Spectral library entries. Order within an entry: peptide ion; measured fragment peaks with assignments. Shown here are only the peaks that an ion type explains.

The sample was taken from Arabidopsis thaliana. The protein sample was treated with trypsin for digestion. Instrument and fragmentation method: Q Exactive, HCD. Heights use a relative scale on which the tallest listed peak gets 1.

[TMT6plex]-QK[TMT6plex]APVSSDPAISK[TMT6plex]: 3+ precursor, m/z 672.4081
m=169.097 i=0.086 (int AP)
m=230.169 i=0.205 (intact tag)
m=358.233 i=0.052 (b1)
m=372.745 i=0.082 (y5++)
m=376.274 i=0.091 (y1)
m=393.765 i=0.158 (b3++)
m=463.306 i=0.318 (y2)
m=491.826 i=0.183 (b5++)
m=535.341 i=0.080 (b6++)
m=576.391 i=0.180 (y3)
m=636.370 i=1.000 (b8++)
m=647.427 i=0.125 (y4)
m=684.895 i=0.061 (b9++)
m=720.414 i=0.154 (b10++)
m=744.482 i=0.669 (y5)
m=776.950 i=0.065 (b11++)
m=786.518 i=0.061 (b3)
m=859.497 i=0.052 (y6)
m=1033.566 i=0.065 (y8)
m=1034.566 i=0.067 (y8 iso1)
m=1229.689 i=0.050 (y10)
m=1271.727 i=0.161 (b8)
Confidence: almost certain

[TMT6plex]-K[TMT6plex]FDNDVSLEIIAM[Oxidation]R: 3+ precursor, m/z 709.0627
m=120.081 i=0.052 (imm F)
m=175.119 i=0.074 (y1)
m=230.170 i=0.080 (intact tag)
m=425.265 i=0.190 (b3++)
m=539.800 i=0.475 (b5++)
m=589.334 i=0.093 (b6++)
m=623.848 i=0.036 (b7-H2O++)
m=632.848 i=0.107 (b7++)
m=680.391 i=0.037 (b8-H2O++)
m=687.730 i=1.000 (parent-CH4SO+++)
m=703.391 i=0.032 (parent-NH3+++)
m=753.913 i=0.296 (b9++)
m=797.492 i=0.048 (y7-CH4SO)
m=810.457 i=0.129 (b10++)
m=866.993 i=0.032 (b11++)
m=884.519 i=0.121 (y8-CH4SO)
m=948.514 i=0.031 (y8)
m=983.586 i=0.097 (y9-CH4SO)
m=1212.656 i=0.065 (y11-CH4SO)
Confidence: almost certain